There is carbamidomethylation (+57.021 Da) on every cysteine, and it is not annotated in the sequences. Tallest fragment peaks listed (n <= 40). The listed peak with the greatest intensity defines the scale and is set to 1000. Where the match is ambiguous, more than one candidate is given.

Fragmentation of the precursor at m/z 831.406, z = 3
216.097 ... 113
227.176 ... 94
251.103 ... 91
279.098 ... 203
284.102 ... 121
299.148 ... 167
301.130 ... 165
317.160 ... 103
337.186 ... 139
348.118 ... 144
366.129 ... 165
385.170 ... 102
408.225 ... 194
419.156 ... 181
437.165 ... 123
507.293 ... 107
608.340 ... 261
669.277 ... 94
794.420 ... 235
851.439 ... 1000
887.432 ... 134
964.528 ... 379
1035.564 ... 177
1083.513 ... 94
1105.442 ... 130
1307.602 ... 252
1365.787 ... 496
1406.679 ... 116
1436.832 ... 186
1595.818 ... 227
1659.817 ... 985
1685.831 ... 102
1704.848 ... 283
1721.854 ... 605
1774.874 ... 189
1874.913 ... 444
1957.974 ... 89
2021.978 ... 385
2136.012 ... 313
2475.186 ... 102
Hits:
* GIWNFTNPGVVSHNEILEM[Oxidation]YR, 90%
PTMs: oxidation on M19
Molecular formula: C112H166N30O33S
Calculated monoisotopic mass: 2491.1954 Da
Share of listed intensity explained: 32%
Species: Arabidopsis thaliana
Neutral mass: 2491.196 Da
Residues whose order the peaks leave open: G1-W3, P8-V10, S12-H13, N14-R21
Fragment assignments: 1659.82: y14 | 1874.91: y16 | 2021.98: y17 | 2136.01: y18 | 1307.60: y10 | 1595.82: y14-CH4SO | 887.43: y15++ | 1406.68: y11 | 1083.51: y8 | 1957.97: y17-CH4SO

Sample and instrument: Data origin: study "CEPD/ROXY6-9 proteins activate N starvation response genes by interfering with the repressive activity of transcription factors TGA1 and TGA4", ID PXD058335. The sample under study is from Arabidopsis thaliana. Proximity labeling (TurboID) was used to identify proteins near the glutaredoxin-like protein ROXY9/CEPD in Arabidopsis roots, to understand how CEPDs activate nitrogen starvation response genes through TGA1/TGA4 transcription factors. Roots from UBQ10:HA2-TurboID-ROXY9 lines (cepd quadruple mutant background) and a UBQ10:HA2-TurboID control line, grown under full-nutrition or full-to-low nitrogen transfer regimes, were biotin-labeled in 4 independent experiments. Experimental condition: strain: Col-0; material: root; treatment: biotin 150 µM, 1 h; extract: streptavidin pull-down of biotinylated proteins. enzyme=trypsin. These spectra were measured on Q Exactive HF. Where isotope peaks gave a fragment's charge, it was converted to its singly charged m/z.